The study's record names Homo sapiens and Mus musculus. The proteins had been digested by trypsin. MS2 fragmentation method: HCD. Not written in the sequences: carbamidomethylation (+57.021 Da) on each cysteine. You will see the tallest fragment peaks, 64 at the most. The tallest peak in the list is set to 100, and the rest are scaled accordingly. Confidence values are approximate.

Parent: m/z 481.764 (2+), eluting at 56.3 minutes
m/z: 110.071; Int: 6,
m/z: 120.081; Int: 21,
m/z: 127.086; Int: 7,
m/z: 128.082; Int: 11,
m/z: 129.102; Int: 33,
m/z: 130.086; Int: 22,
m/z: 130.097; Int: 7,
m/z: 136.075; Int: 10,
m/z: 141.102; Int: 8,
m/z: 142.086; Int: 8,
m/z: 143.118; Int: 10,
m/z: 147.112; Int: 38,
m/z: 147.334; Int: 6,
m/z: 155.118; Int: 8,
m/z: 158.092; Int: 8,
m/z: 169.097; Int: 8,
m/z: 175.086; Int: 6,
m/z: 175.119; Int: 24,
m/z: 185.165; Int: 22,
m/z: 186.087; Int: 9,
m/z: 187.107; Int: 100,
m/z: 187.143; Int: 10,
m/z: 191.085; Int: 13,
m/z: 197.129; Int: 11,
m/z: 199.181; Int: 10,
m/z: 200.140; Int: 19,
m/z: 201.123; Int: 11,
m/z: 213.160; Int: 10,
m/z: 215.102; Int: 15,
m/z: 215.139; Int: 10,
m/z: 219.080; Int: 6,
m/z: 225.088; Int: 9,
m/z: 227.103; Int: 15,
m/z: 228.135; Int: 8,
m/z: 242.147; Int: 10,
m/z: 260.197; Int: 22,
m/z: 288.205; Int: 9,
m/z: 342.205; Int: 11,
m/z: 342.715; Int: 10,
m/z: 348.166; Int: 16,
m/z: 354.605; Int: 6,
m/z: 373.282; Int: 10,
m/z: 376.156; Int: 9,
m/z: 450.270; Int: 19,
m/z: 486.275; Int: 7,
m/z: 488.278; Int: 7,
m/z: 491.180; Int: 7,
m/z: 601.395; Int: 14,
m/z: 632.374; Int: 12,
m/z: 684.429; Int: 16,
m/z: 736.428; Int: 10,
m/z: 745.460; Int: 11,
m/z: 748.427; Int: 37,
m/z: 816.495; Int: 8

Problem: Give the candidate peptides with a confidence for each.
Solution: DVM[Oxidation]EVILK (0.99)

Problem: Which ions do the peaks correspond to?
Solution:
129.10: y1-18
130.09: y1-17
147.11: y1
187.11: a2
215.10: b2
260.20: y2
342.21: int. EVI
373.28: y3
376.16: int. VM[Oxidation]E
491.18: b4
601.40: y5
684.43: y6-64
748.43: y6

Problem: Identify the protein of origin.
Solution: L-2-hydroxyglutarate dehydrogenase, mitochondrial (L2hgdh, Q91YP0, Mus musculus), residues 348 to 355.

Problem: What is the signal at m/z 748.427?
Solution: The ion y6 gives the peak at m/z 748.427; it corresponds to the last 6 residues (MEVILK), charge 1+.

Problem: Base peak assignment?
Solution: m/z 187.107 corresponds to a2, i.e. the first 2 residues (DV), charge 1+, minus CO.

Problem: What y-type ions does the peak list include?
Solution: y1, y2, y3, y5 and y6.